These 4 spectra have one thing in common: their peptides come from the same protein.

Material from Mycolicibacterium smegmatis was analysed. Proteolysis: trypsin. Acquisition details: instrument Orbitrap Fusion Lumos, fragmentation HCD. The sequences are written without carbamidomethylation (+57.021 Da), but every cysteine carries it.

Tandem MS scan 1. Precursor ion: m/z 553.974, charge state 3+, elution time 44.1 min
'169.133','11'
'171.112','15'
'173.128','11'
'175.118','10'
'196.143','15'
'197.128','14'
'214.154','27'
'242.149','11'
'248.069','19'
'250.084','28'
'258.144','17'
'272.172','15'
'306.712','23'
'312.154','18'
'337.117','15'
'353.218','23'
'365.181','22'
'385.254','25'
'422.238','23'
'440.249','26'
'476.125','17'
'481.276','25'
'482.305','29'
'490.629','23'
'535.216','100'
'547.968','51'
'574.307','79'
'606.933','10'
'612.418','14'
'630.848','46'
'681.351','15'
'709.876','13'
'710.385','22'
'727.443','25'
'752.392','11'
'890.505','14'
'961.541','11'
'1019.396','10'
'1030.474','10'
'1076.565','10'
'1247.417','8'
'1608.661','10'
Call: QLSALADAYDVKLPR [99%]
Explained peaks: 175.118 (y1 +R) | 272.172 (y2 +P) | 385.254 (y3 +L) | 612.418 (y5 +VK) | 306.712 (y5++) | 727.443 (y6 +D) | 890.505 (y7 +Y) | 961.541 (y8 +A) | 481.276 (y8++) | 1076.565 (y9 +D) | 574.307 (y10++ +A) | 630.848 (y11++ +L) | 709.876 (y13++ +SA) | 242.149 (b2 +QL) | 312.154 (b3-NH3) | 681.351 (b7-H2O) | 752.392 (b8-H2O) | 1030.474 (b10-H2O) | 214.154 (a2) | 547.968 (prec-H2O+++)

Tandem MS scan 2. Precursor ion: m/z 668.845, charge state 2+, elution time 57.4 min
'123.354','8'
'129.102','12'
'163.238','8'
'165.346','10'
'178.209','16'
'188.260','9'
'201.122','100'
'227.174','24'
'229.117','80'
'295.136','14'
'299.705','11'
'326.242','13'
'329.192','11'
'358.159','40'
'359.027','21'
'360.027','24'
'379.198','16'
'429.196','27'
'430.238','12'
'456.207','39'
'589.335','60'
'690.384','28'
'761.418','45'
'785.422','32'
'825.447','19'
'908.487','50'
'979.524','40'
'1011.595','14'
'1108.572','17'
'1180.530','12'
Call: DLEAFATPLTMK [99%]
Explained peaks: 379.198 (y3 +TMK) | 589.335 (y5 +PL) | 690.384 (y6 +T) | 761.418 (y7 +A) | 908.487 (y8 +F) | 979.524 (y9 +A) | 1108.572 (y10 +E) | 229.117 (b2 +DL) | 358.159 (b3 +E) | 429.196 (b4 +A) | 129.102 (y1-H2O) | 201.122 (a2)

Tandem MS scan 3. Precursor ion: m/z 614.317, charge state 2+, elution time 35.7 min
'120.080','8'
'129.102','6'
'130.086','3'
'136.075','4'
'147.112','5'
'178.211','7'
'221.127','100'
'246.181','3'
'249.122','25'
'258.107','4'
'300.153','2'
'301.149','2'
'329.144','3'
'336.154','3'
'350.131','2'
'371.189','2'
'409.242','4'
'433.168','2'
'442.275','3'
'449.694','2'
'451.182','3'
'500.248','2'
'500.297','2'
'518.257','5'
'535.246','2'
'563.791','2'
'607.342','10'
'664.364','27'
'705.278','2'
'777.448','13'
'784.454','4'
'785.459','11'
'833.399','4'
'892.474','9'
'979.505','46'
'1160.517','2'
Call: TFSDLGPTYVK [99%]
Explained peaks: 147.112 (y1 +K) | 246.181 (y2 +V) | 409.242 (y3 +Y) | 607.342 (y5 +PT) | 664.364 (y6 +G) | 777.448 (y7 +L) | 892.474 (y8 +D) | 979.505 (y9 +S) | 563.791 (y10++ +F) | 249.122 (b2 +TF) | 336.154 (b3 +S) | 451.182 (b4 +D) | 129.102 (y1-H2O) | 130.086 (y1-NH3) | 433.168 (b4-H2O) | 221.127 (a2) | 350.131 (internal-FSD) | 120.080 (imm F) | 136.075 (imm Y)

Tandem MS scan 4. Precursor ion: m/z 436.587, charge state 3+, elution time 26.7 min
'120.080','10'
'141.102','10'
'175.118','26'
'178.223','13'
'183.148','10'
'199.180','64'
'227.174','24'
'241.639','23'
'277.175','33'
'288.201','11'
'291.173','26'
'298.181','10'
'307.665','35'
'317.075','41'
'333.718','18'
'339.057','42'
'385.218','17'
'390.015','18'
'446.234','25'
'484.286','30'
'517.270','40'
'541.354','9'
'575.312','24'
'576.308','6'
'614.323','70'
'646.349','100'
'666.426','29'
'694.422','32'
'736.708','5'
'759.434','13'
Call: LDRVPLPAEAAR [99%]
Explained peaks: 175.118 (y1 +R) | 446.234 (y4 +EAA) | 517.270 (y5 +A) | 614.323 (y6 +P) | 307.665 (y6++) | 385.218 (b3 +LDR) | 484.286 (b4 +V) | 291.173 (b5++ +P) | 694.422 (b6 +L) | 666.426 (a6)

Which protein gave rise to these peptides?
Bbc-1 (MSMEI_1315, I7FFZ0).

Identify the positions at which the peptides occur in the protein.
LDRVPLPAEAAR (16-27), TFSDLGPTYVK (63-73), DLEAFATPLTMK (362-373), QLSALADAYDVKLPR (386-400).

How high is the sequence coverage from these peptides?
11% (50 of 473 residues).